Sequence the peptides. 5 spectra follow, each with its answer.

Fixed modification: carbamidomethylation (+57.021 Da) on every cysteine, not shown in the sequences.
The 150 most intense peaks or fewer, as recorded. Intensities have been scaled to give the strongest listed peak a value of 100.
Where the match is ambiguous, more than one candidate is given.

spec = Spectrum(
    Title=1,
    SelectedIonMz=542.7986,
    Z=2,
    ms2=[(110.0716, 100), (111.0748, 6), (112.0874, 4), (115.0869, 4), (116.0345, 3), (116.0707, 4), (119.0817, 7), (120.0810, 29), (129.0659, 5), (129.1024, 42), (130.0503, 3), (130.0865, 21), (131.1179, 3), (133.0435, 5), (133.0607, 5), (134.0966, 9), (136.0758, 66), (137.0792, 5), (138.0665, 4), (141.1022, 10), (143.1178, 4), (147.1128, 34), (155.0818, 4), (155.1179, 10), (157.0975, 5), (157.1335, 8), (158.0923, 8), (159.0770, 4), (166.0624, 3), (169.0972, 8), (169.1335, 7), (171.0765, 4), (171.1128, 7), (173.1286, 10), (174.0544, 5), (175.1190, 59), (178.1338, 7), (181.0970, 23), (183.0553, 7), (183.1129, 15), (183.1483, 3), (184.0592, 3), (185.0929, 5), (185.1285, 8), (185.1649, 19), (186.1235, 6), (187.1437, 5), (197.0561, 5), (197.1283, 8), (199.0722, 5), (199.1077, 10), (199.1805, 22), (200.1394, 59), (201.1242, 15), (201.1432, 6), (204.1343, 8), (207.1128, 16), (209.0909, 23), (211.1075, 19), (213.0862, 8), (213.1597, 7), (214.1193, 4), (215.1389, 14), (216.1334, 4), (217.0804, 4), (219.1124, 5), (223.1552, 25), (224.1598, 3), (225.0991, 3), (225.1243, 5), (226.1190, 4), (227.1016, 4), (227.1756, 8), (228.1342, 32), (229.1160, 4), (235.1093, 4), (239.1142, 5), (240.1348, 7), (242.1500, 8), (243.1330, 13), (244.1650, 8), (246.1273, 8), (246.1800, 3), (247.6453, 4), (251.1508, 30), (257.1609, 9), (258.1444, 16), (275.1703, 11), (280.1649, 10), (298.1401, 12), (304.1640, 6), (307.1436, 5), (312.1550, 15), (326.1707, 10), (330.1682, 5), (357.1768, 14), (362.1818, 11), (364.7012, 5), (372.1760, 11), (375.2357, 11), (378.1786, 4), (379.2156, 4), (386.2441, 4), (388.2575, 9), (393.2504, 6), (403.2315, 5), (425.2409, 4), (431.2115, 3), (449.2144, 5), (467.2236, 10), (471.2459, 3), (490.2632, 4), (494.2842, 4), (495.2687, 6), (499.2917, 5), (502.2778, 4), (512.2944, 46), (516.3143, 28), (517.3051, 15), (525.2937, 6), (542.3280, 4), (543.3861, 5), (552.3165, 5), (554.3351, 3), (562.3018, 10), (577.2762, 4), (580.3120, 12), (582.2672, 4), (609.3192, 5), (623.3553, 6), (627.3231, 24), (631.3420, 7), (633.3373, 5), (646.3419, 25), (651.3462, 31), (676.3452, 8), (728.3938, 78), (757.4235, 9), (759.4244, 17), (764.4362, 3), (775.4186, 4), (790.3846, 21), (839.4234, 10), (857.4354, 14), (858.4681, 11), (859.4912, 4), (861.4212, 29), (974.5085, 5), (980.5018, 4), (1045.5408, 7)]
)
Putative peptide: EPVIEELQK, high, 90%
Identified fragments: 129.1024 -> y1-H2O; 147.1128 -> y1; 646.3419 -> y5; 209.0909 -> b2-H2O; 130.0865 -> y1-NH3; 759.4244 -> y6; 258.1444 -> y2-NH3; 517.3051 -> y4; 275.1703 -> y2; 326.1707 -> b3; 199.1077 -> a2; 257.1609 -> y2-H2O; 388.2575 -> y3; 499.2917 -> y4-H2O; 227.1016 -> b2

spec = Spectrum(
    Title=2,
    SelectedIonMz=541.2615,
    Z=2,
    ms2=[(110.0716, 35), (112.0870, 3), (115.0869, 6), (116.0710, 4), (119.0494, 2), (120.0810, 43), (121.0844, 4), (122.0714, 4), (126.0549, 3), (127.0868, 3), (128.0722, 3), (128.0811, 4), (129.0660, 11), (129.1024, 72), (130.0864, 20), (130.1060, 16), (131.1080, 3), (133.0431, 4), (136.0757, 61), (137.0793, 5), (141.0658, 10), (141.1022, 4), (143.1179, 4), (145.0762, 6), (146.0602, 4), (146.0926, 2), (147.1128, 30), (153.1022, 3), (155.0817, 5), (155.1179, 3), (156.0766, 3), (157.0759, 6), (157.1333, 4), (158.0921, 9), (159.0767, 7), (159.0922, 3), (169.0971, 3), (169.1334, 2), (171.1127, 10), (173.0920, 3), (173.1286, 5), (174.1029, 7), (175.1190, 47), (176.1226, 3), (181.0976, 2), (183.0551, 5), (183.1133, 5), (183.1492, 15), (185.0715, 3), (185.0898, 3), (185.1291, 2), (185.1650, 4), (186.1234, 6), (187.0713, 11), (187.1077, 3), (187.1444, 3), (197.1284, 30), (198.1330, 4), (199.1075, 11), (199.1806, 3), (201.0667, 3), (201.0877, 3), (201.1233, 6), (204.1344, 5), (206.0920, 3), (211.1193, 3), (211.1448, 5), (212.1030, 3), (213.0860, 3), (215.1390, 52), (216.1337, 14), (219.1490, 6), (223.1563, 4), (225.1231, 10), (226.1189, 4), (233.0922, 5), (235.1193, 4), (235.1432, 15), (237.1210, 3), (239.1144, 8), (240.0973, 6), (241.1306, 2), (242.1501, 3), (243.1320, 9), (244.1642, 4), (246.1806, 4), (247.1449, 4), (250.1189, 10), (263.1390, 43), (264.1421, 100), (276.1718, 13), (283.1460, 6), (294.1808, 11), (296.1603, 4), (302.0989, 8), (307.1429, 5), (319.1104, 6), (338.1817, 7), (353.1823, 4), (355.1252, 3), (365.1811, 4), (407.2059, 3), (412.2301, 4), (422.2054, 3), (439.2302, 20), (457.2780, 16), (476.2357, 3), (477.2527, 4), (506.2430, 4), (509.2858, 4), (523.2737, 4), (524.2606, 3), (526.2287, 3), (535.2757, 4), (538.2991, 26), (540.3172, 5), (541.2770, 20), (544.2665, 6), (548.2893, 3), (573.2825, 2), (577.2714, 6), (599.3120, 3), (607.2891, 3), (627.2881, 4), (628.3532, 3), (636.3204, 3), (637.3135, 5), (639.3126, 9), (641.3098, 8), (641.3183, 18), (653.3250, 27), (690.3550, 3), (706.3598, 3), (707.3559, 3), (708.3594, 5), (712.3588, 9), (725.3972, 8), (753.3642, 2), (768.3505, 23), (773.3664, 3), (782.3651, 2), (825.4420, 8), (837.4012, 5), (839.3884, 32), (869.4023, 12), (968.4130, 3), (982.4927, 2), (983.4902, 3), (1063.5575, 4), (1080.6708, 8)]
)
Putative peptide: ELADDVTYR, very high, 99%
Identified fragments: 136.0757 -> imm Y; 215.1390 -> a2; 175.1190 -> y1; 839.3884 -> y7; 653.3250 -> y5; 538.2991 -> y4; 768.3505 -> y6; 439.2302 -> y3; 225.1231 -> b2-H2O; 243.1320 -> b2; 158.0921 -> y1-NH3; 302.0989 -> int. ADD; 338.1817 -> y2; 137.0793 -> imm Y 13C; 296.1603 -> b3-H2O; 422.2054 -> y3-NH3; 112.0870 -> imm R-NH3; 176.1226 -> y1 13C

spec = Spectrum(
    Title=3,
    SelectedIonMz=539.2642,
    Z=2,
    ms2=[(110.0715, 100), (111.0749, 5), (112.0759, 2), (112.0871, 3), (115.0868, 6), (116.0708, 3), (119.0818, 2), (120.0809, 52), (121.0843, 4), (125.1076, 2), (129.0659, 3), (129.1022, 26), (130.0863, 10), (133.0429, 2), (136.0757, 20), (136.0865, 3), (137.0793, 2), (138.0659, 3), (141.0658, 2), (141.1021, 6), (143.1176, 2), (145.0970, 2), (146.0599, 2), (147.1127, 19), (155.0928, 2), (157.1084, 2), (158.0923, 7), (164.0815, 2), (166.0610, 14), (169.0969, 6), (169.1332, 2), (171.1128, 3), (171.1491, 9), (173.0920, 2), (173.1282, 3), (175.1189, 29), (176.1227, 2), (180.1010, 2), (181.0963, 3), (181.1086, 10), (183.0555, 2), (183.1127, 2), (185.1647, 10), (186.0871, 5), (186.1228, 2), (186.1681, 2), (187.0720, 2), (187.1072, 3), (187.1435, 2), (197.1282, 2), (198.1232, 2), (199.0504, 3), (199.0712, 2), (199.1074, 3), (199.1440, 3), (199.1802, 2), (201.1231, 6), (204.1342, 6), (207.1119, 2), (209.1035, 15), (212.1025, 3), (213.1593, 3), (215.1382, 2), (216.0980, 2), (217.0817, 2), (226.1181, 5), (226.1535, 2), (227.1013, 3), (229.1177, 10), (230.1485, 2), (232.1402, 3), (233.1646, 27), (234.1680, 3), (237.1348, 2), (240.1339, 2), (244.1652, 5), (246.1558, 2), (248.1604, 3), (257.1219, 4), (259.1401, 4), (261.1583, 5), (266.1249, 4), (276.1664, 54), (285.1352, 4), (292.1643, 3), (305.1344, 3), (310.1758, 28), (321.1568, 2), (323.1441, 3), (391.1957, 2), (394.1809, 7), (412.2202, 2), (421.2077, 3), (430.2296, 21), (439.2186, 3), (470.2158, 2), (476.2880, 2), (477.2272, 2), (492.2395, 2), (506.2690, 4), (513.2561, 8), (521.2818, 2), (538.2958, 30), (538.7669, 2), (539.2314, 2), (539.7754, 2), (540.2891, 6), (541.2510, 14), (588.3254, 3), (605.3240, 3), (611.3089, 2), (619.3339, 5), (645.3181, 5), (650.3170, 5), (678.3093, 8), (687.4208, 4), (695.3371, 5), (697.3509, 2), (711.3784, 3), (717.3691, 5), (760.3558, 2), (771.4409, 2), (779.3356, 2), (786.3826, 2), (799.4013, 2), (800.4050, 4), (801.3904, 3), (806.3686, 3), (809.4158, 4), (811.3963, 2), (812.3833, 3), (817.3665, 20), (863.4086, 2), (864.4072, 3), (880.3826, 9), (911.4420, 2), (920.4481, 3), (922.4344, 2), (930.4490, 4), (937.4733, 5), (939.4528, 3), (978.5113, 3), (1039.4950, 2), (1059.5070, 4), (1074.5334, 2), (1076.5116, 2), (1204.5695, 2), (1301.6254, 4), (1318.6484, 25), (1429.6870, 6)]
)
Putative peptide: FLGDSQPEGK, very high, 99%
Identified fragments: 120.0809 -> imm F; 233.1646 -> a2; 129.1022 -> y1-H2O; 430.2296 -> y4; 817.3665 -> y8; 147.1127 -> y1; 130.0863 -> y1-NH3; 204.1342 -> y2; 261.1583 -> b2; 645.3181 -> y6; 930.4490 -> y9; 121.0843 -> imm F 13C; 234.1680 -> a2 13C; 187.1072 -> y2-NH3; 412.2202 -> y4-H2O; 186.1228 -> y2-H2O

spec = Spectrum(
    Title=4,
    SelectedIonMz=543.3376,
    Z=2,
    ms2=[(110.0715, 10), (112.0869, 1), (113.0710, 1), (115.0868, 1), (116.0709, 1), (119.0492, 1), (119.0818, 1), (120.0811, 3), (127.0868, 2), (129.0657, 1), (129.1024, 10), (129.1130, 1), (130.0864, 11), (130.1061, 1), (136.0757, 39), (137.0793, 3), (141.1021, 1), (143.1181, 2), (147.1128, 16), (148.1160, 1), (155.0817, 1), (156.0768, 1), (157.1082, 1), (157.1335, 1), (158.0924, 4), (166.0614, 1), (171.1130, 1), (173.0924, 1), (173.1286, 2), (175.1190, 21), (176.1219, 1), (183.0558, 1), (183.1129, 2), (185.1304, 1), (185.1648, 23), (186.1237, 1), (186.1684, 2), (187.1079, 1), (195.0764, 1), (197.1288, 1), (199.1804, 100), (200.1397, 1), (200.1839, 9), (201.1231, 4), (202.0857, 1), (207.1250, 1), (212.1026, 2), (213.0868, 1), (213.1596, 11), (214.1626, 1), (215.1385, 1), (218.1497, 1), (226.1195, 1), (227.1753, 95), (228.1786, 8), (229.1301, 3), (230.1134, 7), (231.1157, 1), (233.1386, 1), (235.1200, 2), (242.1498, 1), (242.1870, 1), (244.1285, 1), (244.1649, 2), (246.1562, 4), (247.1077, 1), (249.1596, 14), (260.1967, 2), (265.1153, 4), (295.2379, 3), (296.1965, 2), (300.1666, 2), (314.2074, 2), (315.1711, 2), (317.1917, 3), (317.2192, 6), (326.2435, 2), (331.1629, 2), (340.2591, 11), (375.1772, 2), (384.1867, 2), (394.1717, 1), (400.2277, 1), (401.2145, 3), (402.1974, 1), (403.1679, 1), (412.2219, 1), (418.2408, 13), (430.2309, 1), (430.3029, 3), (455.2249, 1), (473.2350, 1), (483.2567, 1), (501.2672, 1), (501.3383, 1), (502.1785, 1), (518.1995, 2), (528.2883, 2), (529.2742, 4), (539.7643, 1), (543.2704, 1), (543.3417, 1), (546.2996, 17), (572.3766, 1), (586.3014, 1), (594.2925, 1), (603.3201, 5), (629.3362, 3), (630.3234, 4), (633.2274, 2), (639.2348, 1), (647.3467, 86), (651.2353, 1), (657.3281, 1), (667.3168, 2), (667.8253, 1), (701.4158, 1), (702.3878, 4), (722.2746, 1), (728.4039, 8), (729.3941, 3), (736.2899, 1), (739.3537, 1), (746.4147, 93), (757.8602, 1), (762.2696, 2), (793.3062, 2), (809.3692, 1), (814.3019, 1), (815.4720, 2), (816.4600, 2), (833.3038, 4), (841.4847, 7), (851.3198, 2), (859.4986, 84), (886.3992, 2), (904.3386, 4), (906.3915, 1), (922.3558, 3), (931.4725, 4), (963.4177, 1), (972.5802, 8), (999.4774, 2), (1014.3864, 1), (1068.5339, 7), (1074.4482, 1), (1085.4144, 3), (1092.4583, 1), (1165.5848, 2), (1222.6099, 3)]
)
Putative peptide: LLIVTQTAAR, very high, 99%
Identified fragments: 199.1804 -> a2; 227.1753 -> b2; 746.4147 -> y7; 647.3467 -> y6; 859.4986 -> y8; 185.1648 -> int. IV-CO; 175.1190 -> y1; 546.2996 -> y5; 418.2408 -> y4; 340.2591 -> b3; 213.1596 -> int. IV; 200.1839 -> a2 13C; 228.1786 -> b2 13C; 972.5802 -> y9; 728.4039 -> y7-H2O; 230.1134 -> int. TQ; 841.4847 -> y8-H2O; 158.0924 -> y1-NH3; 246.1562 -> y2; 201.1231 -> int. VT; 529.2742 -> y5-NH3; 630.3234 -> y6-NH3; 317.1917 -> y3; 729.3941 -> y7-NH3; 229.1301 -> y2-NH3; 401.2145 -> y4-NH3; 629.3362 -> y6-H2O; 296.1965 -> int. IVT-H2O; 314.2074 -> int. IVT; 300.1666 -> y3-NH3; 331.1629 -> int. TQT; 528.2883 -> y5-H2O; 326.2435 -> int. LIV; 315.1711 -> y6-H2O²⁺; 212.1026 -> int. TQ-H2O; 173.1286 -> int. VT-CO; 186.1684 -> int. IV-CO 13C; 183.1129 -> int. VT-H2O; 112.0869 -> imm R-NH3; 402.1974 -> int. TQTA; 244.1285 -> int. TAA; 157.1082 -> y1-H2O; 173.0924 -> int. TA; 155.0817 -> int. TA-H2O; 400.2277 -> y4-H2O; 214.1626 -> int. IV 13C; 176.1219 -> y1 13C; 226.1195 -> int. TAA-H2O; 231.1157 -> int. TQ 13C; 430.2309 -> int. VTQT; 129.1130 -> imm R

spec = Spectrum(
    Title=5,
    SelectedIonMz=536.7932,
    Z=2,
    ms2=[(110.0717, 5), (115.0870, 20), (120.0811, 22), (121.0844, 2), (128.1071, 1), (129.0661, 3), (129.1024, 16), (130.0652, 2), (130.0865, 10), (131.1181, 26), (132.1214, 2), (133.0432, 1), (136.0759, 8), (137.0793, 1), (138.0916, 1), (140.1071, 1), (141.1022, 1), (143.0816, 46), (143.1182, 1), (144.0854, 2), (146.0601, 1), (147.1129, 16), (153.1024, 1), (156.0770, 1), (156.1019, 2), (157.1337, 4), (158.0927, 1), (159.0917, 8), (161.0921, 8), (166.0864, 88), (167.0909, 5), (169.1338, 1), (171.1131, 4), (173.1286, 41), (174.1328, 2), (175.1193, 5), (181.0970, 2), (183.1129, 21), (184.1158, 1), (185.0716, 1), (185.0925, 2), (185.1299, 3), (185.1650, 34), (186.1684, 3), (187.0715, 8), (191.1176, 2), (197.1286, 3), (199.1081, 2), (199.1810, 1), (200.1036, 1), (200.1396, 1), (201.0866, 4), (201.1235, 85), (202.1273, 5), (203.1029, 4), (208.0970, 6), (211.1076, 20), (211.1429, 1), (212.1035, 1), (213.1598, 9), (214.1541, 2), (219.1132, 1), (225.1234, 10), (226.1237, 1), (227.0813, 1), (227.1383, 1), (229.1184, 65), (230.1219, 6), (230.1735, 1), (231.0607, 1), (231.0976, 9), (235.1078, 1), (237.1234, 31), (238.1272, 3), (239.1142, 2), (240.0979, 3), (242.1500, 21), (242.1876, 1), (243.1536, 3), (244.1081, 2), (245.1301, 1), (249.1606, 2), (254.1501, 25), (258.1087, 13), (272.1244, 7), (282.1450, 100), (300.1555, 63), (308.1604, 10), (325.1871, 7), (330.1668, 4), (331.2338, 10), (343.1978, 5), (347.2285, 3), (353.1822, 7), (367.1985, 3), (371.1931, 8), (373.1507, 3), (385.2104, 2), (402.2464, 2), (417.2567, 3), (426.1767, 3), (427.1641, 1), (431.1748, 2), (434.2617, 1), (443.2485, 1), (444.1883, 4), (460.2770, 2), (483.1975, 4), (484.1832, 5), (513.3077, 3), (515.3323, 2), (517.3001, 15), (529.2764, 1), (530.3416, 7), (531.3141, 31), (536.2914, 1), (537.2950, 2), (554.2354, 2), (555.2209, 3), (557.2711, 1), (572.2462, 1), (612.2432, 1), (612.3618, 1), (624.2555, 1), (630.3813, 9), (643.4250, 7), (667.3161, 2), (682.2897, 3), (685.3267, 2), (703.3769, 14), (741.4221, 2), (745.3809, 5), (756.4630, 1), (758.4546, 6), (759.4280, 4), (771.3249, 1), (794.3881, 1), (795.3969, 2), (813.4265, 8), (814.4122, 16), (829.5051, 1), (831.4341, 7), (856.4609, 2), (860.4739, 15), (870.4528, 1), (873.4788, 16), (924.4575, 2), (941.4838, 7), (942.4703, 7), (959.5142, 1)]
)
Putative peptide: LQQWGEALK, high, 90%
Identified fragments: 242.1500 -> b2; 147.1129 -> y1; 129.1024 -> y1-H2O; 814.4122 -> y7-NH3; 517.3001 -> y5; 703.3769 -> y6; 331.2338 -> y3; 225.1234 -> b2-NH3; 130.0865 -> y1-NH3; 159.0917 -> imm W; 813.4265 -> y7-H2O; 831.4341 -> y7; 353.1822 -> b3-NH3; 942.4703 -> y8-NH3; 941.4838 -> y8-H2O; 243.1536 -> b2 13C; 460.2770 -> y4; 214.1541 -> a2; 242.1876 -> y2-H2O; 443.2485 -> y4-NH3

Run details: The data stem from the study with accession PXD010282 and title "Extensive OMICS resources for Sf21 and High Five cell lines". The study covers Spodoptera frugiperda and Trichoplusia ni. Sample details: strain: Sf21; material: cells; extract: tryptic peptides, high pH reversed-phase prefractionated; method: MaxQuant Andromeda peak list, HCD FTMS. Protease used: trypsin. These are deconvoluted peaks, so an ion of higher charge, the precursor included, can appear at its 1+ m/z.